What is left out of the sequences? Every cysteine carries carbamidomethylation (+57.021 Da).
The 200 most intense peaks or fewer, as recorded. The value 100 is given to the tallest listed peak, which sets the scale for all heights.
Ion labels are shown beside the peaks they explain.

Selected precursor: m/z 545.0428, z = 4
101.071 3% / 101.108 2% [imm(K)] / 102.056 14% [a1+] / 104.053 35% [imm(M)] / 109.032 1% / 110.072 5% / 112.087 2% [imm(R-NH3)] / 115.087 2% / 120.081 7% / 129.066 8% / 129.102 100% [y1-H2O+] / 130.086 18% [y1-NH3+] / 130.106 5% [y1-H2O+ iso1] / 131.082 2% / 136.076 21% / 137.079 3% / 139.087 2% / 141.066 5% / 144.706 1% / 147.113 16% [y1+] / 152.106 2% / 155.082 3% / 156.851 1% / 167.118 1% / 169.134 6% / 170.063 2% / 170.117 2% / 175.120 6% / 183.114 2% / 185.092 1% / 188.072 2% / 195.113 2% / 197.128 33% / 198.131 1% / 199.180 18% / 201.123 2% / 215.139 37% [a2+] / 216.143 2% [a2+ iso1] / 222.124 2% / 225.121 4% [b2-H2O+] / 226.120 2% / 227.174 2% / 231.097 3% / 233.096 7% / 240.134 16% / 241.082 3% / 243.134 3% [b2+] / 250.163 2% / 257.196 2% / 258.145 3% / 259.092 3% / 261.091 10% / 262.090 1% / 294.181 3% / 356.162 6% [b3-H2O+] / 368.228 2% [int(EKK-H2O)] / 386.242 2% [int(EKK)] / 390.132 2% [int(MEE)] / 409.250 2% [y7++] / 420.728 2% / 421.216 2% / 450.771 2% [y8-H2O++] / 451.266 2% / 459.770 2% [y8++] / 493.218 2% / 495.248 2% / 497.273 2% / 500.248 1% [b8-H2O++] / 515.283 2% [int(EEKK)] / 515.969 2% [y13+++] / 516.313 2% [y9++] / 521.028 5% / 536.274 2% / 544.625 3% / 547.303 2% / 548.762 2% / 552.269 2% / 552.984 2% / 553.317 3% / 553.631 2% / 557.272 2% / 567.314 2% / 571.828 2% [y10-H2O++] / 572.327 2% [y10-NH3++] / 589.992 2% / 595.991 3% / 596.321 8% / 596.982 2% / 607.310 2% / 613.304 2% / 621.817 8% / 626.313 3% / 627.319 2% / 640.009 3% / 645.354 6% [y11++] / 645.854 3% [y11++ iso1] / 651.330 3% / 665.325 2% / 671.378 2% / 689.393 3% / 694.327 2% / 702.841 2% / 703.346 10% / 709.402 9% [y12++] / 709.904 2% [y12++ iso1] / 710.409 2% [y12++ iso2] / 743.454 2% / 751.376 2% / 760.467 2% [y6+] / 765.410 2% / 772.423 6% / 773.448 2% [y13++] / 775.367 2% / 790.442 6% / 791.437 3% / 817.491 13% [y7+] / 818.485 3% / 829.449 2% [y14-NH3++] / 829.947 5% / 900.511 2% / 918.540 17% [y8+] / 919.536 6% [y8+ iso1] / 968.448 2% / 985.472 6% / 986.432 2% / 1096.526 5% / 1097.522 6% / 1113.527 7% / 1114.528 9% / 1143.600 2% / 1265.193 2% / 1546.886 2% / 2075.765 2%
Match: ELMEEKKEEITGTLRKDK
Probability correct: 0.90
Formula: C92H161N25O33S | Protein match: Talin-1 (TLN1, Q9Y490) | Organism: Homo sapiens | Stretches of unproven order: E1-L2, M3-E5, T13-D17

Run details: The analysed material came from Homo sapiens. PBMCs cultured untreated; cytoplasmic protein fraction isolated, digested and analysed by LC-MS/MS on a Q Exactive high-resolution mass spectrometer. The sample: material: peripheral blood mononuclear cells; treatment: untreated control; extract: cytoplasmic proteins; method: LC-MS/MS, Q Exactive. Cleavage enzyme: trypsin. Method used for fragmentation: HCD.